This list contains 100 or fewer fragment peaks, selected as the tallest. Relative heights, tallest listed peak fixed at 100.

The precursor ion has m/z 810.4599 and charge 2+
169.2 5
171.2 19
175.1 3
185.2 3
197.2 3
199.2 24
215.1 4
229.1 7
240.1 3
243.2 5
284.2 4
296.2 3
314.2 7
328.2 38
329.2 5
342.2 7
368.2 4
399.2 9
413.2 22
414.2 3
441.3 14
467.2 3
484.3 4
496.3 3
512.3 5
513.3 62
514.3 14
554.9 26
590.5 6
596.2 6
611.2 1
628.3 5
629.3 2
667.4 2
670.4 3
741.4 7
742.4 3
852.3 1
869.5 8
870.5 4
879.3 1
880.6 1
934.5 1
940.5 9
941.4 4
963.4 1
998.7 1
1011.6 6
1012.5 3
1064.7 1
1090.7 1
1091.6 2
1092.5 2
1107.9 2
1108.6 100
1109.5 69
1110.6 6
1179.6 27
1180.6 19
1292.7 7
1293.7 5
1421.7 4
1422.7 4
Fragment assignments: {"a(2)": 171.2, "y(1)": 175.1, "b(2)": 199.2, "b(3)": 328.2, "y(3)-NH3": 399.2, "a(4)": 413.2, "b(4)": 441.3, "a(5)": 484.3, "y(4)-NH3": 496.3, "b(5)": 512.3, "y(4)": 513.3, "y(4) 13C": 514.3, "y(10)++": 554.9, "y(11)++": 590.5, "y(5)": 628.3, "y(5) 13C": 629.3, "y(6)": 741.4, "y(6) 13C": 742.4, "y(7)": 869.5, "y(7) 13C": 870.5, "y(8)": 940.5, "y(8) 13C": 941.4, "y(9)": 1011.6, "y(9) 13C": 1012.5, "y(10)-NH3": 1091.6, "y(10)-NH3 13C": 1092.5, "y(10)": 1108.6, "y(10) 13C": 1109.5, "y(11)": 1179.6, "y(11) 13C": 1180.6, "y(12)": 1292.7, "y(12) 13C": 1293.7, "y(13)": 1421.7, "y(13) 13C": 1422.7}
Peptide call: VVEIAPAAQLDPQLR (firm)
Modifications: none; Molecular formula: C72H122N20O22; Cleavages seen: 11 of 14; Species: Xenopus laevis

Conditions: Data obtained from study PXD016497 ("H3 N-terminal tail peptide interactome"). The sample comes from Xenopus laevis. Experimental condition: material: egg extract; extract: biotinylated H3.3 N-terminal tail peptide pull-down, streptavidin beads. Protease for the digest: trypsin. Acquisition: HCD on Orbitrap Fusion. Fragment tolerance: 0.5 m/z.